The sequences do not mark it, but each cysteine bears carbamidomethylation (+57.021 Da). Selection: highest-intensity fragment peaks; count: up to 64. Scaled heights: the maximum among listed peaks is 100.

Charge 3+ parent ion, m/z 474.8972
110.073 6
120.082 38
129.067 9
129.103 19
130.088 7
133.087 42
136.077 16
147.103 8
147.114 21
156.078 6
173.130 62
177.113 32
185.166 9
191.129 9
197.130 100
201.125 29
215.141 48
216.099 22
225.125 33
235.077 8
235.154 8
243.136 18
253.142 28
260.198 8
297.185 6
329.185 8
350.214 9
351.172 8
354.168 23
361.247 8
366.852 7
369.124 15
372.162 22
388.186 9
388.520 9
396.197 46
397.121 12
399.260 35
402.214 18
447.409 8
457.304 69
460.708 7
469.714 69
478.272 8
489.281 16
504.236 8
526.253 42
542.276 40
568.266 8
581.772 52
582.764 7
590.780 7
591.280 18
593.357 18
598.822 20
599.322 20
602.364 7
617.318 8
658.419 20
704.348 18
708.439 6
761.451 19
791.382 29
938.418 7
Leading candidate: EIEIM(ox)SSLNHPH (high)
Chemical formula: C60H95N17O21S
Mass error: +6.2 ppm
Share of listed intensity explained: 32%
Cleavages seen: 8 of 11
Neutral mass: 1421.670 Da
Order not shown by the fragments: E1-I2, N9-P11
Identified fragments:
110.073 6 imm. H
120.082 38 ?
129.067 9 ?
129.103 19 ?
130.088 7 ?
133.087 42 ?
136.077 16 ?
147.103 8 ?
147.114 21 ?
156.078 6 y1
173.130 62 ?
177.113 32 ?
185.166 9 ?
191.129 9 ?
197.130 100 ?
201.125 29 ?
215.141 48 a2
216.099 22 ?
225.125 33 b2-H2O
235.077 8 ?
235.154 8 ?
243.136 18 b2
253.142 28 ?
260.198 8 ?
297.185 6 ?
329.185 8 ?
350.214 9 ?
351.172 8 y9^3
354.168 23 b3-H2O
361.247 8 ?
366.852 7 ?
369.124 15 ?
372.162 22 ?
388.186 9 ?
388.520 9 ?
396.197 46 y7^2
397.121 12 ?
399.260 35 ?
402.214 18 ?
447.409 8 ?
457.304 69 ?
460.708 7 y8-H2O^2
469.714 69 y8^2
478.272 8 ?
489.281 16 ?
504.236 8 y4
526.253 42 y9^2
542.276 40 ?
568.266 8 ?
581.772 52 y10-H2O^2
582.764 7 ?
590.780 7 y10^2
591.280 18 ?
593.357 18 ?
598.822 20 ?
599.322 20 ?
602.364 7 ?
617.318 8 y5
658.419 20 ?
704.348 18 y6
708.439 6 ?
761.451 19 ?
791.382 29 y7
938.418 7 y8

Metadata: Sample organism: Homo sapiens. Fragmentation was done with HCD.